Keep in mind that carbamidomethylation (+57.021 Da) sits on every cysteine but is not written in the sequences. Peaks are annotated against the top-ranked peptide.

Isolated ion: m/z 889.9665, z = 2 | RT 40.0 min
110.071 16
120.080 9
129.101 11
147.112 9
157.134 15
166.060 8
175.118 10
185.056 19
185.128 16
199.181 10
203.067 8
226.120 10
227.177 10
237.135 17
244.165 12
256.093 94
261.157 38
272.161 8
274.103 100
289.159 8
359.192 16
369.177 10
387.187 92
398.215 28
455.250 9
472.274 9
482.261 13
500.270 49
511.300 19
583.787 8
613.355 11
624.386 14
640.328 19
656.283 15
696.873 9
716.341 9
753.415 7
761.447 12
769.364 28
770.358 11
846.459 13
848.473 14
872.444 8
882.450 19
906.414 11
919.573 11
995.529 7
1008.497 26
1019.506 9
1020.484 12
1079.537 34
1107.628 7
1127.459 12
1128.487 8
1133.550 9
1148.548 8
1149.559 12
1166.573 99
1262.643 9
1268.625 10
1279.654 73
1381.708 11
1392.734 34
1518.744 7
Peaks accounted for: 147.112 is y(1); 261.157 is y(2); 398.215 is y(3); 511.300 is y(4); 624.386 is y(5); 761.447 is y(6); 848.473 is y(7); 1008.497 is y(8); 1079.537 is y(9); 1166.573 is y(10); 583.787 is y(10)++; 1279.654 is y(11); 640.328 is y(11)++; 1392.734 is y(12); 696.873 is y(12)++; 753.415 is y(13)++; 203.067 is b(2); 274.103 is b(3); 387.187 is b(4); 500.270 is b(5); 613.355 is b(6); 1268.625 is b(12); 1381.708 is b(13); 1518.744 is b(14); 129.101 is y(1)-H2O; 1148.548 is y(10)-H2O; 1149.559 is y(10)-NH3; 1262.643 is y(11)-NH3; 185.056 is b(2)-H2O; 256.093 is b(3)-H2O; 369.177 is b(4)-H2O; 482.261 is b(5)-H2O; 359.192 is a(4); 472.274 is a(5); 157.134 is int AL-CO; 185.128 is int AL; 199.181 is int LL-CO; 227.177 is int LL; 272.161 is int SAL; 110.071 is imm(H)
Rank 1: DSALLLSACSHLLHNK [near certain]
Mods: only the fixed ones
Elemental formula: C76H127N23O24S
Calculated monoisotopic mass: 1777.9145 Da
Precursor mass error: +2.2 ppm
Bonds covered: 14 of 15
Protein: UDP-glucuronosyltransferase (UGT1A1, A7YWD3)
Order not fixed by the main ion series: D1-S2

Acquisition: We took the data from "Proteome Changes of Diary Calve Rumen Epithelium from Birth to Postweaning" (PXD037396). Derived from Bos taurus. Sample conditions: strain: Holstein; material: rumen epithelium. Proteolysis was carried out with trypsin. Peptides were fragmented with HCD and the spectra were recorded on Q Exactive HF.